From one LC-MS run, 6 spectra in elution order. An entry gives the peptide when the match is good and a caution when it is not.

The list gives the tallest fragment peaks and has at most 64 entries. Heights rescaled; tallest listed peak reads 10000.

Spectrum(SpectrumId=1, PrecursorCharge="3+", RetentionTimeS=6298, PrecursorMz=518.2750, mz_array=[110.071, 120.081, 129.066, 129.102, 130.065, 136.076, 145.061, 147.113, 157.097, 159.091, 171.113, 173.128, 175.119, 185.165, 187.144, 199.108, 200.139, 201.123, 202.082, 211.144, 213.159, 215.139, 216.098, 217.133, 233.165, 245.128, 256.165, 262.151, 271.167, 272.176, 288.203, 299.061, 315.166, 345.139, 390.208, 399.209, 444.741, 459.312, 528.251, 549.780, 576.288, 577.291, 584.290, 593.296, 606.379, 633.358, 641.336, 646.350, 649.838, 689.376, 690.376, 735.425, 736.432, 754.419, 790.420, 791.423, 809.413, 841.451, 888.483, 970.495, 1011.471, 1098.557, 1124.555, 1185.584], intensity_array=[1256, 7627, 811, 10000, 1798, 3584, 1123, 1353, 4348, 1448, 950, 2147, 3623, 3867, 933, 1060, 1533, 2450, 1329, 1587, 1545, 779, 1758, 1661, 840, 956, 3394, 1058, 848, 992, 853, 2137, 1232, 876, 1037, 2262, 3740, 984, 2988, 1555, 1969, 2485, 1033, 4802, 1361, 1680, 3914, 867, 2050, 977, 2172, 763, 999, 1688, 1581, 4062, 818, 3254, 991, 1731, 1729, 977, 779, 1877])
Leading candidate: no peptide assigned

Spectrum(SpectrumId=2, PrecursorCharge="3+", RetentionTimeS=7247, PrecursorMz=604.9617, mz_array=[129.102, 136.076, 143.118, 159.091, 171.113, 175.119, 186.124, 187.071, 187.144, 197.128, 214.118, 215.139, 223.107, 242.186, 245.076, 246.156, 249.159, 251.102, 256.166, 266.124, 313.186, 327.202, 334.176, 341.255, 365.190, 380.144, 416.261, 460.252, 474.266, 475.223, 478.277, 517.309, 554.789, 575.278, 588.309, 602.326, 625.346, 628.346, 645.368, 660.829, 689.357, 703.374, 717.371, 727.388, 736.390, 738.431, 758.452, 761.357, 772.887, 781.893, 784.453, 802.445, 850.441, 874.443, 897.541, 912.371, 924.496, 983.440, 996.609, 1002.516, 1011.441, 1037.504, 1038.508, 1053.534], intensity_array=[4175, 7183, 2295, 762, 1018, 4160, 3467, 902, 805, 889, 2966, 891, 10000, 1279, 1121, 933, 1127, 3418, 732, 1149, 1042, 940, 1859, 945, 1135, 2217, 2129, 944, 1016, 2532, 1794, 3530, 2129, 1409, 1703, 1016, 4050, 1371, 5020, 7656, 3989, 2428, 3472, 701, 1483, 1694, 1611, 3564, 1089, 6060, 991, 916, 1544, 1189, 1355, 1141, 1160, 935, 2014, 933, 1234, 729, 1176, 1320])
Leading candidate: unidentified
Some peaks fit a peptide that may have been co-isolated: HQVLFIADEIQTGLAR (3+), giving y1 175.119, y2 246.156, b2 266.124, y4 416.261, b4 478.277, y5 517.309, b5 625.346, y6 645.368, b6 738.431, y7 758.452, b8 924.496, y9 1002.516, b9 1053.534

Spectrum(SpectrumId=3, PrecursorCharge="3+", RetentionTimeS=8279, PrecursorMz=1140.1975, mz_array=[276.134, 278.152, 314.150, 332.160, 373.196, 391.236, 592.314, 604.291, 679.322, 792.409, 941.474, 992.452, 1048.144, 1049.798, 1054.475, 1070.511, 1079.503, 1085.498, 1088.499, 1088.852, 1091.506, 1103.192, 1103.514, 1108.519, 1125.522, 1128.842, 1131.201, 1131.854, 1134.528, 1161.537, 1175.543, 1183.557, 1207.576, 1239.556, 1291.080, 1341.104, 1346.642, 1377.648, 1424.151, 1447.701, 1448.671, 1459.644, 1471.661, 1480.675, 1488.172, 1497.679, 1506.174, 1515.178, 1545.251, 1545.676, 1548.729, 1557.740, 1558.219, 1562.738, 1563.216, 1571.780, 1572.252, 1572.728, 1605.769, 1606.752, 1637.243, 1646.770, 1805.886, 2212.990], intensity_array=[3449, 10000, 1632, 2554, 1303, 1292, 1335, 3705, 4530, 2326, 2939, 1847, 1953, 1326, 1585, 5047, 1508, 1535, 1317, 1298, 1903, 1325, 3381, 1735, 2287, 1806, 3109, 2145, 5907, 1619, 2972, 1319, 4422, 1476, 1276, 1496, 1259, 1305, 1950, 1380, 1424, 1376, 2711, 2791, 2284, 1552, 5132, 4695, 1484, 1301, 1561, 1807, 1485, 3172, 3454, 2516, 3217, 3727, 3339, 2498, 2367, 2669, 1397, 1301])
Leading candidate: no reliable match

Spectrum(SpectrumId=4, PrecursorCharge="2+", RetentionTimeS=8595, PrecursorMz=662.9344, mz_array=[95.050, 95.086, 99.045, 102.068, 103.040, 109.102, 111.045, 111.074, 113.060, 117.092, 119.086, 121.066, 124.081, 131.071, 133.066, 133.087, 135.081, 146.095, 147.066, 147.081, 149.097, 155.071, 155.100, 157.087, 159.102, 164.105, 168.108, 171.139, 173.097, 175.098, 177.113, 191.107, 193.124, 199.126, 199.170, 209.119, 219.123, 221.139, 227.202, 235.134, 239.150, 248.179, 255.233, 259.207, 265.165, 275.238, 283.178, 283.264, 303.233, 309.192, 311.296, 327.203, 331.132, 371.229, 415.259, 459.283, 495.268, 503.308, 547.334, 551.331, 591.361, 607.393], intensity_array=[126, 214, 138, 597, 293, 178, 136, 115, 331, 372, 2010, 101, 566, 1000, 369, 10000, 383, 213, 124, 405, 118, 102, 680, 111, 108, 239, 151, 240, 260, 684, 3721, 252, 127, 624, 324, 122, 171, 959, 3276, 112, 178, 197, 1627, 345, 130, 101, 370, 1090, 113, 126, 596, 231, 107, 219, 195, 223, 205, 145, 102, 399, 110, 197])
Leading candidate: unidentified

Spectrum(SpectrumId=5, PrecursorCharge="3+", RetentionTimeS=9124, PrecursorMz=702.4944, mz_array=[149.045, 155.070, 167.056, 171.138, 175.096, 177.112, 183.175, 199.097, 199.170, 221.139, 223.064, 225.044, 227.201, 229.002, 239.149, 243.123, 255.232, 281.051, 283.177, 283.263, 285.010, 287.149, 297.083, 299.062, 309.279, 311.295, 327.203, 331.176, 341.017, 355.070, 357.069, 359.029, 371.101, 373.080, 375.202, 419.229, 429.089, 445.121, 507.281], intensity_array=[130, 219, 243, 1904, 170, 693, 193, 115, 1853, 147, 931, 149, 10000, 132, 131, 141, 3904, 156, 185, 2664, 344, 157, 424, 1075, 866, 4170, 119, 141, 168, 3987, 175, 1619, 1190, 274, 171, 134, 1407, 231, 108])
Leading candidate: unknown

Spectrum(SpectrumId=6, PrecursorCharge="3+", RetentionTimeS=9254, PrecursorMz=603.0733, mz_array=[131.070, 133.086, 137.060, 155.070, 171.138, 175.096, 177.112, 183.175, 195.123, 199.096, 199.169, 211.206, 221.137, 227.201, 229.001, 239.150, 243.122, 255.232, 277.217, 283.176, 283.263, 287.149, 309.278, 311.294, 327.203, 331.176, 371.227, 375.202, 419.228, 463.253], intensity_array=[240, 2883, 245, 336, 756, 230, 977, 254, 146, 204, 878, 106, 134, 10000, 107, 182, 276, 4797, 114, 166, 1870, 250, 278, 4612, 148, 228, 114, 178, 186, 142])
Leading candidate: none found

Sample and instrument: The study covers Homo sapiens and Mus musculus. Protein cleavage by trypsin. Instrument used: Q Exactive.